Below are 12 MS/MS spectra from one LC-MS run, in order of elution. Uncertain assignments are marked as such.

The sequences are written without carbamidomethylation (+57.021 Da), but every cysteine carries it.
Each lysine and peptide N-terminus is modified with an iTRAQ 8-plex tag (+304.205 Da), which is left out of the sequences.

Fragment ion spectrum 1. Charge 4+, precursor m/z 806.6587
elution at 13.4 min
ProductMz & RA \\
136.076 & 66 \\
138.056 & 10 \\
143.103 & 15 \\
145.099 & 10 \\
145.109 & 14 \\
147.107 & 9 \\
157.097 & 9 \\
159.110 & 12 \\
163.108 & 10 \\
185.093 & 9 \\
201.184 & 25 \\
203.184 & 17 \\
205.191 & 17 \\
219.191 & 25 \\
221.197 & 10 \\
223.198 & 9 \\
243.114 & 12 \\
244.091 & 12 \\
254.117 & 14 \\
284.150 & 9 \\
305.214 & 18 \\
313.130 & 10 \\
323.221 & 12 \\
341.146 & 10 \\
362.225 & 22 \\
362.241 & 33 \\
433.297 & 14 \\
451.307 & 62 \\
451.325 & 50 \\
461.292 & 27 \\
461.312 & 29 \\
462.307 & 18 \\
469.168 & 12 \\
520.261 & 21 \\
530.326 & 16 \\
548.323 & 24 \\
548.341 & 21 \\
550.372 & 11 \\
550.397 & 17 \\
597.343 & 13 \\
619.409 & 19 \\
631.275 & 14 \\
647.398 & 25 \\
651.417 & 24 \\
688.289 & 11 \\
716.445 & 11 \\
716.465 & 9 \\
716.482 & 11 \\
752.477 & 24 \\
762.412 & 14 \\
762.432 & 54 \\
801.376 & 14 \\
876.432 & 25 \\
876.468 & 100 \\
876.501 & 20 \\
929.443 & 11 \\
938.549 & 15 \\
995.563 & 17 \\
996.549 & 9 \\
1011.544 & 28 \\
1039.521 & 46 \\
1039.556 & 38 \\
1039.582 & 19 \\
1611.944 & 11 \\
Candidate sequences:
  GVSVDNYPSSSSGQGLQSSSGGETTVK (0.90)
Explained peaks: 876.47: b6, 136.08: immonium Y, 762.43: b5, 451.33: y1, 1039.52: b7, 362.24: b1, 1011.54: a7, 647.40: b4, 752.48: y4, 548.34: b3, 619.41: a4, 305.21: whole tag, 550.40: y2, 995.56: y7, 530.33: b3-H2O, 938.55: y6, 244.09: internal GGE

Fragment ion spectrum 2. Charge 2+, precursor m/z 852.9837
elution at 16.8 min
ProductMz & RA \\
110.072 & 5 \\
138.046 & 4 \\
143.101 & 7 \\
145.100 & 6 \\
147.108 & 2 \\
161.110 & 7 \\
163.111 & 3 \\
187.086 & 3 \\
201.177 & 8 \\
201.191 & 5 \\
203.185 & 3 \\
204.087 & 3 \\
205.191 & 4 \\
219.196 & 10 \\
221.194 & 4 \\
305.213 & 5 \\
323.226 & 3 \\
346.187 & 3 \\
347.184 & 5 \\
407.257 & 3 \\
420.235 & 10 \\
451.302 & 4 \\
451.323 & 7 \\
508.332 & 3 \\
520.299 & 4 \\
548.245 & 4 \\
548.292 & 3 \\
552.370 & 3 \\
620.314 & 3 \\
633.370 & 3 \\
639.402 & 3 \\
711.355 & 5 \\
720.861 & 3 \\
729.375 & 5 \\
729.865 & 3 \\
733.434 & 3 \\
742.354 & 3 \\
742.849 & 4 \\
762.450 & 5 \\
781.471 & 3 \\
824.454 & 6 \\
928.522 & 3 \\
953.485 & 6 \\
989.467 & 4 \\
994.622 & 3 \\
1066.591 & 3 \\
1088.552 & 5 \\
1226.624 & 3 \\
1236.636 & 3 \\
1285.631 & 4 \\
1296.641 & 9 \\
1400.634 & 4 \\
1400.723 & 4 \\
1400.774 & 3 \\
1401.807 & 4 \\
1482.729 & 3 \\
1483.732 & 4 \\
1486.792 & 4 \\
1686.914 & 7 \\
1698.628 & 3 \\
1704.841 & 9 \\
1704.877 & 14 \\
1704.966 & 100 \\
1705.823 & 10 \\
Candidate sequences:
  DQYLEISTK (0.90)
Explained peaks: 1704.97: p, 420.24: b1, 451.32: y1, 953.49: b5, 824.45: b4, 305.21: whole tag, 711.36: b3, 520.30: a2, 639.40: y3, 548.29: b2, 994.62: y6, 1236.64: b8-H2O, 1066.59: b6, 552.37: y2

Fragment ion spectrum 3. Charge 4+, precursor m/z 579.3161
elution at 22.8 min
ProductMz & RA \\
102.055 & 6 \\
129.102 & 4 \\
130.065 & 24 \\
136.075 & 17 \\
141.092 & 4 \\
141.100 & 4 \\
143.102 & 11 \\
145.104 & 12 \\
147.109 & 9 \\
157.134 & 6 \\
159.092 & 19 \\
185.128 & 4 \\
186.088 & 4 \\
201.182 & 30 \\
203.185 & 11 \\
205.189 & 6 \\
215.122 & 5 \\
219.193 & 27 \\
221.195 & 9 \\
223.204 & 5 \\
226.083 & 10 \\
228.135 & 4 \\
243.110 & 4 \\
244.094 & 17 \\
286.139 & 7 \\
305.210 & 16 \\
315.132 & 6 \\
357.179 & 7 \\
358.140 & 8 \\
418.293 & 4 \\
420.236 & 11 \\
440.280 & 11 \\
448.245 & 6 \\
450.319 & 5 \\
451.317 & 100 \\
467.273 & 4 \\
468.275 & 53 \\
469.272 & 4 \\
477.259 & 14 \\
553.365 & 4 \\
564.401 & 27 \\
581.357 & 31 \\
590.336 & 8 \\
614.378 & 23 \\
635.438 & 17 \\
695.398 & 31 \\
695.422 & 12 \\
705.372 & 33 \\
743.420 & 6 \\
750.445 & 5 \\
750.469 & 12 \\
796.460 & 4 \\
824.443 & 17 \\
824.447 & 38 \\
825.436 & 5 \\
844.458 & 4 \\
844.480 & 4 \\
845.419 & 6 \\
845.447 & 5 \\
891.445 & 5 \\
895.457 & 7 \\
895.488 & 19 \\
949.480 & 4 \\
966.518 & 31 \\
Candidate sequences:
  YLNEAALGDANQDAIK (0.99)
Explained peaks: 451.32: y1, 468.28: b1, 824.45: b4, 695.40: b3, 581.36: b2, 966.52: b6, 564.40: y2, 895.49: b5, 136.08: immonium Y, 635.44: y3, 244.09: internal NE, 305.21: whole tag, 750.47: y4, 440.28: a1, 226.08: internal NE-H2O, 286.14: internal LGD, 357.18: internal LNE, 102.06: immonium E, 315.13: internal NEA, 157.13: internal AL-CO, 553.37: a2, 228.14: internal LN, 243.11: internal NQ, 186.09: internal AN, 185.13: internal AL, 949.48: b6-NH3

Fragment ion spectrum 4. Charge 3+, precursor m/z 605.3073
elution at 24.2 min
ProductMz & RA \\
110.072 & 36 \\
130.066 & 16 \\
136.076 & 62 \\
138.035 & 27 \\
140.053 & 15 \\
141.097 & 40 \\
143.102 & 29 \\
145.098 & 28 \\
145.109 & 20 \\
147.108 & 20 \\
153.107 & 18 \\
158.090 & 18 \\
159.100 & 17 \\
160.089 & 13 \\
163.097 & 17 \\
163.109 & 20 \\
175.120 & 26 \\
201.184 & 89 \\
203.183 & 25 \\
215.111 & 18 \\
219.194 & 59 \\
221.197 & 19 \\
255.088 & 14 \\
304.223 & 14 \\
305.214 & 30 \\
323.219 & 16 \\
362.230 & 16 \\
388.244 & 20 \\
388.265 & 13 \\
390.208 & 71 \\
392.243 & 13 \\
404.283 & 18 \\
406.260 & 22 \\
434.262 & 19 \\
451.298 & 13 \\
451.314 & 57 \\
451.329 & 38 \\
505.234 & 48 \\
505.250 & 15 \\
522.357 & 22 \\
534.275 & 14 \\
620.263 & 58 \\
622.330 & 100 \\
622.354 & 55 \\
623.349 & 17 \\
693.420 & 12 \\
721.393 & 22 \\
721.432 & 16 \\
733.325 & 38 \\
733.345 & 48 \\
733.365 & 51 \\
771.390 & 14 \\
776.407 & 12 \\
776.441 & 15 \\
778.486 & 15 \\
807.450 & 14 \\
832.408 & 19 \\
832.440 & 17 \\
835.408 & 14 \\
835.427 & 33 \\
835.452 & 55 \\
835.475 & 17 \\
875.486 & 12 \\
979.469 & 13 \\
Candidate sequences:
  TTDVNFVLDDGTGR (0.99)
Explained peaks: 622.33: b3, 390.21: y4, 620.26: y6, 835.45: b5, 505.23: y5, 733.35: y7, 175.12: y1, 721.39: b4, 406.26: b1, 832.41: y8, 158.09: y1-NH3, 215.11: y2-NH3, 807.45: a5, 979.47: y9

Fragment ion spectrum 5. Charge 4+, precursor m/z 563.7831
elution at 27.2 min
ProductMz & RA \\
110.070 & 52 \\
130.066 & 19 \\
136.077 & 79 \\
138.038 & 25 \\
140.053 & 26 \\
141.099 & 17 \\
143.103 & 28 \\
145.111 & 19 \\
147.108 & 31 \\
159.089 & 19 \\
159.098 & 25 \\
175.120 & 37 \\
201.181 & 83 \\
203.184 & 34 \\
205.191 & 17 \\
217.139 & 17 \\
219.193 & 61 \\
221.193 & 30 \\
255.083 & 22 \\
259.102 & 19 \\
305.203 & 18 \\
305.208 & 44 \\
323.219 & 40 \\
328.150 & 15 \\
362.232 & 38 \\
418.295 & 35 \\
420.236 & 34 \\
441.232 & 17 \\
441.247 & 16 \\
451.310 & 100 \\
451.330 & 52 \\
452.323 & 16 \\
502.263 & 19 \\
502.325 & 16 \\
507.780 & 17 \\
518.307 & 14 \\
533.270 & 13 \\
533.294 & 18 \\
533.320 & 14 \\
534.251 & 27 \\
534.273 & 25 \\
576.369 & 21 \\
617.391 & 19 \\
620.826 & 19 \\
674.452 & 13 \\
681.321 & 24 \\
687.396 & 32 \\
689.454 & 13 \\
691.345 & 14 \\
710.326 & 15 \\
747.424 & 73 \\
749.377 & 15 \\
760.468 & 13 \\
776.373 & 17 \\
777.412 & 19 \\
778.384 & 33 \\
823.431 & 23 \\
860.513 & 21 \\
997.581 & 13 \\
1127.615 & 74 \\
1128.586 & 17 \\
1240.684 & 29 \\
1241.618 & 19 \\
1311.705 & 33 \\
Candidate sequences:
  DLVDLHGADAYPFTEER (0.99)
Explained peaks: 136.08: immonium Y, 747.42: b4, 110.07: immonium H, 175.12: y1, 420.24: b1, 1311.71: b10, 778.38: y6, 534.25: y4, 681.32: y5, 860.51: b5, 620.83: b9++, 777.41: b12-H2O++, 533.32: b2, 997.58: b6

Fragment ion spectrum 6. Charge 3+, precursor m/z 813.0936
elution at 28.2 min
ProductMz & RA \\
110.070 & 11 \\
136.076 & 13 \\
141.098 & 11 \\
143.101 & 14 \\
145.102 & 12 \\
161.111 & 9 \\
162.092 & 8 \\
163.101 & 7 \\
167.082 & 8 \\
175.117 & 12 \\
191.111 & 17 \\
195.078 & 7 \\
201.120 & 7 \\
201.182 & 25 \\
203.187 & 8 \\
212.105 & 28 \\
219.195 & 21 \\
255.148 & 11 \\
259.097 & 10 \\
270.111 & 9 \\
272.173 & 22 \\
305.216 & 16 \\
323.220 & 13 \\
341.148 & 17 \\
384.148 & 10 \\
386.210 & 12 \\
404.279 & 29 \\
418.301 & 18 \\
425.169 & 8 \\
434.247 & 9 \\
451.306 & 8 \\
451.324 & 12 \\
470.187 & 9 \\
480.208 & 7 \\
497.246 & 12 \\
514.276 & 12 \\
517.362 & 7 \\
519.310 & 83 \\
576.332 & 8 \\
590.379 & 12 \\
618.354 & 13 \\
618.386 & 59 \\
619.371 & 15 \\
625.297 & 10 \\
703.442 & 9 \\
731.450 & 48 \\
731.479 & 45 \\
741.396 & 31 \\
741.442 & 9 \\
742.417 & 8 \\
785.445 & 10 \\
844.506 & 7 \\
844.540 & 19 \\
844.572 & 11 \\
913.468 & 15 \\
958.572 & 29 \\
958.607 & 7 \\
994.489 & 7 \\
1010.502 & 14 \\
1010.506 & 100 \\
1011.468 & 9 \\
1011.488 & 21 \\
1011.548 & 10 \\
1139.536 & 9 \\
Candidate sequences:
  VDVLINPNEEPGDNLQNPR (0.99)
Explained peaks: 519.31: b2, 618.39: b3, 731.45: b4, 741.40: y6, 958.57: b6, 404.28: b1, 272.17: y2, 844.54: b5, 1010.50: y9, 497.25: y4-NH3, 386.21: y3, 590.38: a3, 175.12: y1, 514.28: y4, 255.15: y2-NH3, 384.15: internal PGDN, 470.19: internal PNEE, 1139.54: y10

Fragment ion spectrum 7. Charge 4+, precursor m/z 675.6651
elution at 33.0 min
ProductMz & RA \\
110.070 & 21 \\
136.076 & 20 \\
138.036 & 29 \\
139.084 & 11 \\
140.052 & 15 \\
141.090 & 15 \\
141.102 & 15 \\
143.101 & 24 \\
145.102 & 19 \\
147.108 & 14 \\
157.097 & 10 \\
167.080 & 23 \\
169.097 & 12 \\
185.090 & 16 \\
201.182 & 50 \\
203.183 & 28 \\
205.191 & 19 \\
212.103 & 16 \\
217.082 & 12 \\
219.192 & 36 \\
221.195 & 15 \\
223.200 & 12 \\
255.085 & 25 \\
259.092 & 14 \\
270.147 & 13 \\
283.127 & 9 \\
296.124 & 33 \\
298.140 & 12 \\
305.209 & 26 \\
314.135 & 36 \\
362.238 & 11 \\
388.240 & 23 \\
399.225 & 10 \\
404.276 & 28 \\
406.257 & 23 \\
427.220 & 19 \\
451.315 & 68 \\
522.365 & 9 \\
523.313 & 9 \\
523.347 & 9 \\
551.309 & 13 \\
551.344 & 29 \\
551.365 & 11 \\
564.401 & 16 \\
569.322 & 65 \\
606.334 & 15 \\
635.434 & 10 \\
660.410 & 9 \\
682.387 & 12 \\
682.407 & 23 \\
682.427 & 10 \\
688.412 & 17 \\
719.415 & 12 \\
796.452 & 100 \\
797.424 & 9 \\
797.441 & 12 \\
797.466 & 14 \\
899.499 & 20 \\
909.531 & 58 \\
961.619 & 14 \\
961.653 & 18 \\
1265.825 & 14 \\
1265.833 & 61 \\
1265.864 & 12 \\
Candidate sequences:
  TYLNLPSEIVPATLKK (0.90)
Explained peaks: 796.45: b4, 451.32: y1, 569.32: b2, 1265.83: y6, 909.53: b5, 314.14: internal PSE, 296.12: internal PSE-H2O, 682.41: b3, 406.26: b1, 136.08: immonium Y, 427.22: internal LPSE, 551.31: b2-H2O

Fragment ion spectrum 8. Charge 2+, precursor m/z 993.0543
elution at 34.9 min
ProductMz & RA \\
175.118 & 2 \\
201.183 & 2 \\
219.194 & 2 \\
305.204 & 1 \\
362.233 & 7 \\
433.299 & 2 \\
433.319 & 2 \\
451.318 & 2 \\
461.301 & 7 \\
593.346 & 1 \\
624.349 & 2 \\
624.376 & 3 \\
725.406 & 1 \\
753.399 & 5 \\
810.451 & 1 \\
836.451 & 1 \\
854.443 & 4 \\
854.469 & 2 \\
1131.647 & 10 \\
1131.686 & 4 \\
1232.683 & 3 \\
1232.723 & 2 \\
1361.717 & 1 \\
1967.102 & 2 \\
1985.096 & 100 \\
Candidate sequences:
  GVYETPGGTILFTAVR (0.90)
Explained peaks: 1985.10: p, 1131.65: y11, 461.30: b2, 362.23: b1, 753.40: b4, 624.38: b3, 1232.68: y12, 175.12: y1, 854.47: b5, 1361.72: y13, 593.35: y5, 836.45: b5-H2O, 725.41: a4

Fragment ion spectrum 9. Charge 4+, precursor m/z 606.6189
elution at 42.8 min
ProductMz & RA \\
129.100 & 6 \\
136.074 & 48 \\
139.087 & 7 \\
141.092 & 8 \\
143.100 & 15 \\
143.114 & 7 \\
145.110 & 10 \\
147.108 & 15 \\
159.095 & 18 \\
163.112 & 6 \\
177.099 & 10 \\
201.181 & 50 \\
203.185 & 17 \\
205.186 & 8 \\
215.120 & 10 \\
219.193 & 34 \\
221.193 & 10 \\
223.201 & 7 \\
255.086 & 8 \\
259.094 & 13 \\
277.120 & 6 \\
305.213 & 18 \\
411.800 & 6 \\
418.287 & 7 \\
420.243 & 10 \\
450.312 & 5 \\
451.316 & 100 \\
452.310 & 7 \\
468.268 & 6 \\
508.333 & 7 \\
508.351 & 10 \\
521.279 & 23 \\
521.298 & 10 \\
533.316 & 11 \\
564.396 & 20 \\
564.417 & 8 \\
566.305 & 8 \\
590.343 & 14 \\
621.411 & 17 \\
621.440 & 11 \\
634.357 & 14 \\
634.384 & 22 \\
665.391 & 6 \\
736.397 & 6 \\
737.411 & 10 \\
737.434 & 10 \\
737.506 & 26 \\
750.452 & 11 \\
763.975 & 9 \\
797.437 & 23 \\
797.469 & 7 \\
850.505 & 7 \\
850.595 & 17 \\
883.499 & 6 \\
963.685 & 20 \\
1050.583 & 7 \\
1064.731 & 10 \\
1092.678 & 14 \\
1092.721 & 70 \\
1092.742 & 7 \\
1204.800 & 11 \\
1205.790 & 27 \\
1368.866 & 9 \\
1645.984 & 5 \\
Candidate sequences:
  KILEIYTGFEGLK (0.99)
Explained peaks: 451.32: y1, 1092.72: b4, 136.07: immonium Y, 1205.79: b5, 737.51: b1, 963.69: b3, 564.40: y2, 305.21: whole tag, 850.60: b2, 750.45: y4, 1064.73: a4, 763.98: b8++, 1368.87: b6

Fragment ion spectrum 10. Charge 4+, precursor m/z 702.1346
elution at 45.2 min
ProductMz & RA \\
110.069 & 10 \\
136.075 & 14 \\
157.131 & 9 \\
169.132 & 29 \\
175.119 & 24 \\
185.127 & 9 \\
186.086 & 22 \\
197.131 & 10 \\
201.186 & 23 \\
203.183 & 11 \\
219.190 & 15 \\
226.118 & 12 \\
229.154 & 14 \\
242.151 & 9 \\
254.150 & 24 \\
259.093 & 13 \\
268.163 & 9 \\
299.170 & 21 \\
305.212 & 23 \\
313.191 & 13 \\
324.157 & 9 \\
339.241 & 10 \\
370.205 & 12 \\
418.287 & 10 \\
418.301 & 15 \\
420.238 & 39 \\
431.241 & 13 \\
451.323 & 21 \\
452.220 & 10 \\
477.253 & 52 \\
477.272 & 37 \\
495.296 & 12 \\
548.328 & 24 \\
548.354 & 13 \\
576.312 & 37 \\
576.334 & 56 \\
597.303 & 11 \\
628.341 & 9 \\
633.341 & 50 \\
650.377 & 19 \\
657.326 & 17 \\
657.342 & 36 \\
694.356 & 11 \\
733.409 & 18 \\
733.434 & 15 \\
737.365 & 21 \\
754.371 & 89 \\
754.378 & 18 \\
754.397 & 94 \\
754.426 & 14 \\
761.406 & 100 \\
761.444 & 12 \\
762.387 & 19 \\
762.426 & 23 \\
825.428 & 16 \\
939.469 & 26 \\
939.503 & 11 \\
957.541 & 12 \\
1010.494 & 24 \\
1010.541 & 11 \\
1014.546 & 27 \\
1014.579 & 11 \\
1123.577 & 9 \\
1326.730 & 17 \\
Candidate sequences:
  DGVGQPVGIQALATALANAPPEQQR (0.99)
Explained peaks: 761.41: b5, 576.33: b3, 477.25: b2, 633.34: b4, 420.24: b1, 1014.55: b8, 939.47: y8, 548.33: a3, 175.12: y1, 1010.49: y9, 254.15: internal PVG, 305.21: whole tag, 299.17: internal GIQ, 737.37: y6-NH3, 733.41: a5, 754.38: y6, 1326.73: b11, 657.33: y5, 825.43: y7, 431.24: y3, 370.21: internal GIQA, 957.54: b7, 939.50: b7-H2O, 1123.58: y10, 324.16: internal PPE

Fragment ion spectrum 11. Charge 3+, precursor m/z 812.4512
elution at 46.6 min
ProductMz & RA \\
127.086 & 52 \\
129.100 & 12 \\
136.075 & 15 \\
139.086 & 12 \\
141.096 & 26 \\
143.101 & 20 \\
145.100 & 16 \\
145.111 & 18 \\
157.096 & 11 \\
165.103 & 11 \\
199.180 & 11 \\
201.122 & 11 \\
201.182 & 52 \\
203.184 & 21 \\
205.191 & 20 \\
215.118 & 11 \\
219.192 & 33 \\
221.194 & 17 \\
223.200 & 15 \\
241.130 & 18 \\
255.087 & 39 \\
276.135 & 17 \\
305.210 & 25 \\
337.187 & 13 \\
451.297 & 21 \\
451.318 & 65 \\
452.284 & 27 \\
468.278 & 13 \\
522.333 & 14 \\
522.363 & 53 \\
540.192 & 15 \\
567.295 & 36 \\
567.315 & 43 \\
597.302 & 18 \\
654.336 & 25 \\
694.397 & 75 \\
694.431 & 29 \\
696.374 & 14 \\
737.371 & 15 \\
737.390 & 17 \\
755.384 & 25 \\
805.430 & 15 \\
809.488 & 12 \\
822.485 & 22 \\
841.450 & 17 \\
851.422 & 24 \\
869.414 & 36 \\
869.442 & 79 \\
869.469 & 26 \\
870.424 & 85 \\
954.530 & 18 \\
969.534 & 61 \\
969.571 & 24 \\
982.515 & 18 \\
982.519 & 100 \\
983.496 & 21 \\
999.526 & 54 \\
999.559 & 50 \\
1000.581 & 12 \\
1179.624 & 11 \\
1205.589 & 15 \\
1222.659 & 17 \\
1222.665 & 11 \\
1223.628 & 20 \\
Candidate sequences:
  YLIGCANGSLLMLVRHTGR (0.60)
Explained peaks: 982.52: b6, 969.53: y8, 694.43: b3, 136.08: immonium Y, 468.28: b1

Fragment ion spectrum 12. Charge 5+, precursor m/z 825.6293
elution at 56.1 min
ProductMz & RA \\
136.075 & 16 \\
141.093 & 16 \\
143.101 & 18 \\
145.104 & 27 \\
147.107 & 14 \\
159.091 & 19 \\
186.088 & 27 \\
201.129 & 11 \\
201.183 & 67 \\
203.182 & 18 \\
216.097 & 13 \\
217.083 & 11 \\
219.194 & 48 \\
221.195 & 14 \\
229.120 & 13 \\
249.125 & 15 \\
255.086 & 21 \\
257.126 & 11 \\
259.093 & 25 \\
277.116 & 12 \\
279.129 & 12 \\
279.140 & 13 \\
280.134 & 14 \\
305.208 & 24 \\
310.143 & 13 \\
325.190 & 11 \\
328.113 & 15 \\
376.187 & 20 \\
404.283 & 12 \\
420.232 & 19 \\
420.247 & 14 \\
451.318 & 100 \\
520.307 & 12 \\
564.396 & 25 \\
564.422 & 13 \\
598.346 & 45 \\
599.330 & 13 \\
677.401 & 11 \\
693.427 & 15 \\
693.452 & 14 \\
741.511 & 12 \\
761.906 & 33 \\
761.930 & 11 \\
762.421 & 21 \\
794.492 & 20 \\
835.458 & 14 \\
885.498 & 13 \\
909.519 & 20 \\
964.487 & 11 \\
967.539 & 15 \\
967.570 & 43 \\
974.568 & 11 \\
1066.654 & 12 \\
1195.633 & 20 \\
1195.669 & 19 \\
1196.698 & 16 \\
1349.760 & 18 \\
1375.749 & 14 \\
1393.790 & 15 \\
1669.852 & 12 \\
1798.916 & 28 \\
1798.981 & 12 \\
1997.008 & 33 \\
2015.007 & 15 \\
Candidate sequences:
  DKDVEPTEFEESIGQALFDLENTNTELK (0.99)
Explained peaks: 451.32: y1, 598.35: b5++, 967.57: b3, 1997.01: b12-H2O, 761.91: b8++, 1798.92: b10, 564.40: y2, 794.49: y4, 376.19: internal LFD, 1195.67: b5, 420.23: b1, 1393.79: b7, 2015.01: b12, 835.46: b9++, 1375.75: b7-H2O, 693.45: y3, 1066.65: b4, 257.13: internal GQA, 964.49: b11++

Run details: The sample was obtained from Arachis hypogaea. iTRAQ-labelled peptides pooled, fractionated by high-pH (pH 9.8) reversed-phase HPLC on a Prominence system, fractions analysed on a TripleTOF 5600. Experimental condition: run type: fraction series; material: shell; extract: high-pH reversed-phase peptide fraction; itraq channels: mixed treatment conditions. Cleavage enzyme: trypsin. Recorded on TripleTOF 5600.